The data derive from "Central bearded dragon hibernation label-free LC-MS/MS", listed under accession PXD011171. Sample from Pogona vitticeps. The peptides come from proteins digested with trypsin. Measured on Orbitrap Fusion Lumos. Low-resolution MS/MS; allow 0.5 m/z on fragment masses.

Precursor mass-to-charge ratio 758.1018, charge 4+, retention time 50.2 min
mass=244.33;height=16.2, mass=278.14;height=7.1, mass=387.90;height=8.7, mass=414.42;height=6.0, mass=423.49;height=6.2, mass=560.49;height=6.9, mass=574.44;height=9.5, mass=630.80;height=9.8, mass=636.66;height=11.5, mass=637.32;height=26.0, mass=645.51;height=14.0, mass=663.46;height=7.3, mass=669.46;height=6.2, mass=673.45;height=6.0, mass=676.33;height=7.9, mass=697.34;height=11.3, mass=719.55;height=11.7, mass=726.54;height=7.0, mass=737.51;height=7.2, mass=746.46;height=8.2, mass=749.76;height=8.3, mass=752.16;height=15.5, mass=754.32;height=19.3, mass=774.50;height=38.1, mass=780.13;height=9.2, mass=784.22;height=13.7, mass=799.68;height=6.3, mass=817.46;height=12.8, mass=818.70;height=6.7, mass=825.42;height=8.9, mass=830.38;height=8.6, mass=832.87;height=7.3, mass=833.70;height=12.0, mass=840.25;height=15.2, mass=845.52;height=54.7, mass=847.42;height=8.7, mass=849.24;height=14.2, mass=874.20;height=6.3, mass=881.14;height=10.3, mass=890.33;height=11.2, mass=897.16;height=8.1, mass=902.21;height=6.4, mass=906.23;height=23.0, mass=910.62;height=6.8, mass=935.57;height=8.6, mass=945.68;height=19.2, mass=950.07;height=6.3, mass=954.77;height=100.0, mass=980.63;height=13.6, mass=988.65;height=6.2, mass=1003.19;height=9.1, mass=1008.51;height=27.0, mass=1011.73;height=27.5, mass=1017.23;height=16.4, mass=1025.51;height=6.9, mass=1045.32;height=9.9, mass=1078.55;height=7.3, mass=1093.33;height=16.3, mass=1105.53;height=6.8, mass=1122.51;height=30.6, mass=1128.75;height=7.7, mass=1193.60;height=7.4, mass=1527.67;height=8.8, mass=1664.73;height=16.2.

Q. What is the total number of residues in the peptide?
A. Number of residues: 26.

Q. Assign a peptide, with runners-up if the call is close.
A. RASVC[+57.0215]AEAYNPDEEEDDIESRVIHPK (confidence 99%)

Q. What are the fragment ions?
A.
y2	244.33
y6	749.76
y9	1078.55
y12(2+)	719.55
y13(2+)	784.22
y15(2+)	906.23
y16(2+)	954.77
y17(2+)	1011.73
y18(2+)	1093.33
y19(2+)	1128.75
b4	414.42
b5	574.44
b6	645.51
b7	774.50
b7(2+)	387.90
b8	845.52
b8(2+)	423.49
b9	1008.51
b10	1122.51
y15-H2O(2+)	897.16
y16-H2O(2+)	945.68
b10-NH3	1105.53
a7	746.46
a8	817.46
a9	980.63

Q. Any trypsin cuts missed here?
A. 2 (after R1 and R21).